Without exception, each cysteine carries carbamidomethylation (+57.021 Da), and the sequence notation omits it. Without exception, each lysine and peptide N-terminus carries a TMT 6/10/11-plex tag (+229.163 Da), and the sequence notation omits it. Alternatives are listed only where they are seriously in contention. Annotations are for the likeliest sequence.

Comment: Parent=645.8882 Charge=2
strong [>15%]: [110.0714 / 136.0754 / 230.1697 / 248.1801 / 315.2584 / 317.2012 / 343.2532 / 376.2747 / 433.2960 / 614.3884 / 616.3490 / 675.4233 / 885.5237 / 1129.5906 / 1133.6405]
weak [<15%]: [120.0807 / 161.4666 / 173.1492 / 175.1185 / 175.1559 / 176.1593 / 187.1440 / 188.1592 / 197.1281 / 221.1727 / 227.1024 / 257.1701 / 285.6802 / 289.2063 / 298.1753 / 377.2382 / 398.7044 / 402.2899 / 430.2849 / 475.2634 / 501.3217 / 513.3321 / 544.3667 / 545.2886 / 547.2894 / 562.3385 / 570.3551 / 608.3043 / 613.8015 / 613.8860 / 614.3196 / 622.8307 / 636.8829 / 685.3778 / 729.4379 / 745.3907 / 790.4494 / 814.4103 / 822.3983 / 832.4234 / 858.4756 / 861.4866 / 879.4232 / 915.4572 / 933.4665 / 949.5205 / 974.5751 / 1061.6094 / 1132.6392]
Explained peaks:
230.1697 whole tag
289.2063 a1+
317.2012 b1+
376.2747 y1+
402.2899 a2+
430.2849 b2+
433.2960 y2+
501.3217 b3+
562.3385 y3+
616.3490 b4+
636.8829 p-H2O++
675.4233 y4+
729.4379 b5+
790.4494 y5+
858.4756 b6+
861.4866 y6+
974.5751 y7+
Best hit: SLADLEGK
Confidence: 0.99
Modified residues: only the fixed ones
Chemical formula: C51[13C]8H101N11[15N]2O18
Matched intensity: 38%
Bond coverage: 7 of 7
Measured neutral mass: 1289.762 Da

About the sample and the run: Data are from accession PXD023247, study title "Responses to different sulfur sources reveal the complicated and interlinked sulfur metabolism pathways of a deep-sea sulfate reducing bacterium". The sample material stems from Oceanidesulfovibrio marinus. Sample conditions: run type: fraction series; strain: CS1; material: cells. The enzyme used for digestion was trypsin. Acquisition details: instrument Q Exactive Plus, fragmentation HCD.